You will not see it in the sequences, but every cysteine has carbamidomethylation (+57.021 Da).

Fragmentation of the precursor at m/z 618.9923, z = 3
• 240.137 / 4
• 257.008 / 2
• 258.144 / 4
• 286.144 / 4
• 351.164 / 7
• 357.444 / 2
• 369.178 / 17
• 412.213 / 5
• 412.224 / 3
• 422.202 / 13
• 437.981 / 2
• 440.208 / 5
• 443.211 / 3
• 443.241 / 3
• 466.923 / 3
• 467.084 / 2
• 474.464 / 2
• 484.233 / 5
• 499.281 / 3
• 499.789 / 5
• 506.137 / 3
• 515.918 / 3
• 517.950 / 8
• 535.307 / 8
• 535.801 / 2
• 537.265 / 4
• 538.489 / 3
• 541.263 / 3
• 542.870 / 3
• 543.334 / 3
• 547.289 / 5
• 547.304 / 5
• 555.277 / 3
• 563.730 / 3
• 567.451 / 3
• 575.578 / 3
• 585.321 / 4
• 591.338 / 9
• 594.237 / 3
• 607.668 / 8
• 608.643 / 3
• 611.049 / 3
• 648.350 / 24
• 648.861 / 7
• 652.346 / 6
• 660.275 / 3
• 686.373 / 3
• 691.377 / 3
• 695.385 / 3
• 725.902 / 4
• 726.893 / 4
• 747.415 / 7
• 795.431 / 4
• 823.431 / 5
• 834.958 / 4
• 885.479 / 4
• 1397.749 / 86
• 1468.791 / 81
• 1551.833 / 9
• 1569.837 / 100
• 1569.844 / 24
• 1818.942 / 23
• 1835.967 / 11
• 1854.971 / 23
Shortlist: {"EGVTATDLALHVTQMLR": 0.99}
Calculated monoisotopic mass: 1853.9669 Da
Precursor mass error: -6.4 ppm
Intensity explained: 51%
Protein: Aconitate hydratase (Amuc_0904, B2UQK1)
Location: 254-270
Stretches of unproven order: E1-G2, L8-A9, L10-H11, Q14-R17
Labelled peaks: 258.144 a3; 286.144 b3; 369.178 b4-H2O; 440.208 b5-H2O; 499.281 y8 2+; 541.263 b6-H2O; 547.304 y4; 591.338 y10 2+; 648.350 y5; 648.861 y11 2+; 725.902 y13-H2O 2+; 747.415 y6; 834.958 y15 2+; 1397.749 y12; 1468.791 y13; 1551.833 y14-H2O; 1569.844 y14; 1854.971 prec

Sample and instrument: Sample from Akkermansia muciniphila ATCC BAA-835. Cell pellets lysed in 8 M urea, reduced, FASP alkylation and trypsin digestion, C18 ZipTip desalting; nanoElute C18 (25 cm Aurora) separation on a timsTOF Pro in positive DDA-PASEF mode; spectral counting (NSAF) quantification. Experimental condition: strain: ATCC BAA-835; treatment: monoculture; medium: BHI base medium; material: cell pellet; time: 24 h. Digestion enzyme: trypsin. The instrument in this experiment was timsTOF Pro.